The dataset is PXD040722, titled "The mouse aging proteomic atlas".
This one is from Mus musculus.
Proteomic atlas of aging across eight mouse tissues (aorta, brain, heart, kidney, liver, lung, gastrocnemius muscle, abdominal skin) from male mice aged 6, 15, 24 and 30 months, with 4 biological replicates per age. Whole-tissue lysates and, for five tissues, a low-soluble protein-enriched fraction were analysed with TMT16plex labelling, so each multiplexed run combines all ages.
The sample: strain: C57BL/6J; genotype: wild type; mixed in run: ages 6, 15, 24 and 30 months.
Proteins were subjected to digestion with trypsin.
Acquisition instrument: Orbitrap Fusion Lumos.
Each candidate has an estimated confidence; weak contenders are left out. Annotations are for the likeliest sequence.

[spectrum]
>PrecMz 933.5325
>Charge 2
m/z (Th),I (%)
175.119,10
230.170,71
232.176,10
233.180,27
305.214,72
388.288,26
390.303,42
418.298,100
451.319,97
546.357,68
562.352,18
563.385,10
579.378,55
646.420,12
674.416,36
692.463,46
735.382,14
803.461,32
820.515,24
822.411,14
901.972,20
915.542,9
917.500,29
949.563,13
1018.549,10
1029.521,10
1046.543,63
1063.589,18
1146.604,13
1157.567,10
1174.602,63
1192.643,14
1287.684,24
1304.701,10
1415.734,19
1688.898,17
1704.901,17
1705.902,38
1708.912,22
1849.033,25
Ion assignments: 305.21: intact tag, 390.30: a1, 418.30: b1, 451.32: y1, 546.36: b2, 562.35: y2-NH3, 579.38: y2, 646.42: a3, 674.42: b3, 692.46: y3, 803.46: b4, 820.52: y4, 917.50: b5, 949.56: y5, 1018.55: a6, 1029.52: b6-NH3, 1046.54: b6, 1146.60: a7, 1157.57: b7-NH3, 1174.60: b7, 1192.64: y7, 1287.68: b8, 1415.73: b9
Matches:
1. (+304.21)-LQQENEQLQK(+304.21), 99%
Modifications: a TMTpro tag on the N-terminus and a TMTpro tag on K10
Chemical formula: C68[13C]14H138N18[15N]4O26
Monoisotopic mass: 1865.0504 Da
Precursor neutral mass: 1865.050 Da